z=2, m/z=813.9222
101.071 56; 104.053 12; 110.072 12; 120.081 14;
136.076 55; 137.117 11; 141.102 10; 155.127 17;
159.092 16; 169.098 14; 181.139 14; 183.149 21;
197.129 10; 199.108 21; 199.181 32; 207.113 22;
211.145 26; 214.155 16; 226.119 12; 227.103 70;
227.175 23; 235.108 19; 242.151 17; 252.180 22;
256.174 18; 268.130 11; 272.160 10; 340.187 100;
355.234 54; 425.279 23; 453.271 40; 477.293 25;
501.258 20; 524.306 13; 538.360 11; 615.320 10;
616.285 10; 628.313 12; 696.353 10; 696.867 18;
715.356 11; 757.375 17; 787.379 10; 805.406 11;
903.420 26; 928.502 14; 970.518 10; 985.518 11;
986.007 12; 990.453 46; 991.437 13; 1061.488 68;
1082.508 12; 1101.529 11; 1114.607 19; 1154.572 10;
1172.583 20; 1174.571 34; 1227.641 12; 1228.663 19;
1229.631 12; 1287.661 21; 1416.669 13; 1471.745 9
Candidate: IPELLASGMVDNMTK[Label:13C(6)15N(2)]
Est. probability: 99%
PTMs: a heavy SILAC label on K15
Theoretical neutral mass: 1625.8248 Da
Explained intensity: 41%
Backbone bonds with an ion: 12 of 14
Protein match: Leukocyte elastase inhibitor (SERPINB1, P30740)
Observed mass: 1625.830 Da
Order taken from the database: G8-M9, N12-M13
Interpreted peaks:
* 155.127 = y1+
* 256.174 = y2+
* 501.258 = y4+
* 616.285 = y5+
* 715.356 = y6+
* 903.420 = y8+
* 990.453 = y9+
* 1061.488 = y10+
* 1174.571 = y11+
* 1287.661 = y12+
* 757.375 = y14++
* 211.145 = b2+
* 340.187 = b3+
* 453.271 = b4+
* 137.117 = y1-H2O+
* 183.149 = a2+
* 425.279 = a4+
* 805.406 = p-NH3++
* 272.160 = internal-LAS
* 524.306 = internal-PELLA
* 104.053 = imm. M

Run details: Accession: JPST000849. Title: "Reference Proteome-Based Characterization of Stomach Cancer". Species: Homo sapiens. Gastric cancer cell lysates mixed with a heavy SILAC-labelled reference proteome, digested, peptides fractionated, and fractions analysed by LC-MS/MS on a Q Exactive. Enzyme: trypsin. Data were collected with HCD fragmentation on Q Exactive.